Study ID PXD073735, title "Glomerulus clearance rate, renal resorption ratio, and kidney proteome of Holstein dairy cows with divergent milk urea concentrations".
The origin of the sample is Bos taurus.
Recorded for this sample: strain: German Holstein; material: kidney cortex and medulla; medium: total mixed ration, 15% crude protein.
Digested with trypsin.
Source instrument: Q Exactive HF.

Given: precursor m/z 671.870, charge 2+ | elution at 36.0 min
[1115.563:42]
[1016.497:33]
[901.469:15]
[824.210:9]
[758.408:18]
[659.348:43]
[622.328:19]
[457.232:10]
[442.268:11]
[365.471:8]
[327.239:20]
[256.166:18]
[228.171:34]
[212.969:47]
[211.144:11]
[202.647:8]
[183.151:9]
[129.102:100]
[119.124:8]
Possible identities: {"VKVDE[+14.0157]VGGEALGR": "90%"}
Modified residues: methylation on E5
Formula: C57H99N17O20
Monoisotopic mass: 1341.7252 Da
Bond coverage: 6 of 12
Precursor neutral mass: 1341.725 Da
Residues the ladder does not order: G7-R13
Peaks accounted for:
659.348	y(7)
1115.563	y(11)
228.171	b(2)
1016.497	y(10)
327.239	b(3)
622.328	y(12)^2
758.408	y(8)
901.469	y(9)
211.144	b(2)-NH3
442.268	b(4)